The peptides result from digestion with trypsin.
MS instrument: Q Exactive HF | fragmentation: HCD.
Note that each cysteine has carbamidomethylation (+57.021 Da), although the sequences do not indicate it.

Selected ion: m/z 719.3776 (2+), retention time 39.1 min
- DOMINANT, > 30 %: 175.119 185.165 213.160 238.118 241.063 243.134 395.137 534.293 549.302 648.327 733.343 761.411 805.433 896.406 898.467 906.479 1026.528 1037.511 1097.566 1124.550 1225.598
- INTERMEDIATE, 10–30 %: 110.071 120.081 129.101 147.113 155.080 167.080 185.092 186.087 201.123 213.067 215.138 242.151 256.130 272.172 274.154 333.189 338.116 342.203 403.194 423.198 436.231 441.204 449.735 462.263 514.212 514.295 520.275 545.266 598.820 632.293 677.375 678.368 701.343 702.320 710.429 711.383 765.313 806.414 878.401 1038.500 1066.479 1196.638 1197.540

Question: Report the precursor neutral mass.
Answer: 1436.741 Da, calculated as (m/z − 1.00728) × 2.

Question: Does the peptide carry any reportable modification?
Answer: The answer is no.

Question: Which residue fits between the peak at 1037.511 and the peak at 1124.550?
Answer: The spacing comes out at 87.039. That corresponds to serine (S), residue mass 87.032.

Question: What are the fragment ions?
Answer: 175.119 y1 +R, 436.231 y4 +GGF, 677.375 y6 +QL, 805.433 y7 +Q, 906.479 y8 +T, 1037.511 y9 +M, 1124.550 y10 +S, 1225.598 y11 +T, 213.160 b2 +LV, 185.165 a2, 120.081 F immonium

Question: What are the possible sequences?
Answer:
1. LVTSMTQQLGGFR [99%]

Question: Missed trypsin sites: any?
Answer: None present.

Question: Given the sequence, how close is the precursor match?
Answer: Theory gives m/z 719.3796; the error is then -2.7 ppm.